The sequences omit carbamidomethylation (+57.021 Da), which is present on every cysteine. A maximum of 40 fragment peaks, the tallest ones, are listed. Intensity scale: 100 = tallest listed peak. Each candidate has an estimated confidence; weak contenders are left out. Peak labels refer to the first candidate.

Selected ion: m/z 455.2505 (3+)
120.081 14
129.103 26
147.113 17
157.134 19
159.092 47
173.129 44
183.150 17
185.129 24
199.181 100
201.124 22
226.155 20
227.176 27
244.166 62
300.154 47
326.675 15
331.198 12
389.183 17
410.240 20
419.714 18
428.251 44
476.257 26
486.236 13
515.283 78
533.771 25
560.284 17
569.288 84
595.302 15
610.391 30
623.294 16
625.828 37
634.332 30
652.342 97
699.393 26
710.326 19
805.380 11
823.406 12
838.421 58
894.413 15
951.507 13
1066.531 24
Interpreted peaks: 129.103 (y1-H2O), 147.113 (y1), 157.134 (int(LA-CO)), 159.092 (imm W), 185.129 (int(LA)), 199.181 (a2), 226.155 (y2-H2O), 227.176 (b2), 244.166 (y2), 300.154 (int(LAD)), 326.675 (y6 2+), 331.198 (y3), 410.240 (y4-H2O), 419.714 (y7 2+), 428.251 (y4), 476.257 (y8 2+), 486.236 (int(ADLW)), 515.283 (y5), 533.771 (y9 2+), 560.284 (y10-H2O 2+), 569.288 (y10 2+), 625.828 (y11 2+), 634.332 (y6-H2O), 652.342 (y6), 838.421 (y7), 951.507 (y8), 1066.531 (y9)
Likeliest peptide: ILADLWHSPSPK 0.99
Modifications: none; Formula: C64H98N16O17; Theoretical neutral mass: 1362.7296 Da; Precursor error: +0.1 ppm; Explained intensity: 79%; Backbone bonds with an ion: 11 of 11; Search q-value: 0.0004; Measured neutral mass: 1362.730 Da; Residues whose order the peaks leave open: none

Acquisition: The enzyme used for digestion was trypsin. Mass spectrometer: Q Exactive. Fragmentation method: HCD.